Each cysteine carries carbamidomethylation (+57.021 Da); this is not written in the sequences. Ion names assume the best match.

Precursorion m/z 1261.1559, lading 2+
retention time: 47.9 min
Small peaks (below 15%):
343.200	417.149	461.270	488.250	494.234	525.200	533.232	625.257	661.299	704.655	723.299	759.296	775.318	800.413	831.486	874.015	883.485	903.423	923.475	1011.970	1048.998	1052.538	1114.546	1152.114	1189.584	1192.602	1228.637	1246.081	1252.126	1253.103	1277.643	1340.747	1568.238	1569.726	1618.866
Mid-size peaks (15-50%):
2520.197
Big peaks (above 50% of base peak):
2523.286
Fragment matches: y4 (461.270) | b7 (775.318) | b8 (903.423) | y8 (923.475) | y9 (1052.538) | y21++ (1152.114) | precursor-H2O++ (1252.126) | y12-H2O (1277.643) | y15 (1618.866)
Match: SMENVVDKPLLTAAEGEYIVQSK
Estimated confidence: 90%
Molecular formula: C110H181N27O38S; Theoretical neutral mass: 2520.2782 Da; Intensity explained: 10%; Bonds covered: 6 of 22; From protein: LysM peptidoglycan-binding domain-containing protein (D1632_03620, A0A3M7LFW1); Taxon: Chryseobacterium nematophagum; Order taken from the database: S1-M2, E3-D7, P9-A14, G16-I19, V20-K23

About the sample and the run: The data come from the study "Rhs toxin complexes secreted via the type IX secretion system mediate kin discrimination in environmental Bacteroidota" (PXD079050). The sample was sourced from Chryseobacterium nematophagum. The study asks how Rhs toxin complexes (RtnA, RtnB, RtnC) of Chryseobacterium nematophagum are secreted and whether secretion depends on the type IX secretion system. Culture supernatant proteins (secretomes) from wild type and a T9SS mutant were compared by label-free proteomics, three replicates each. Conditions of this sample: material: culture supernatant (secreted proteins); time: overnight culture; extract: TCA precipitation. Enzyme: trypsin. Mass spectrometer used: timsTOF HT.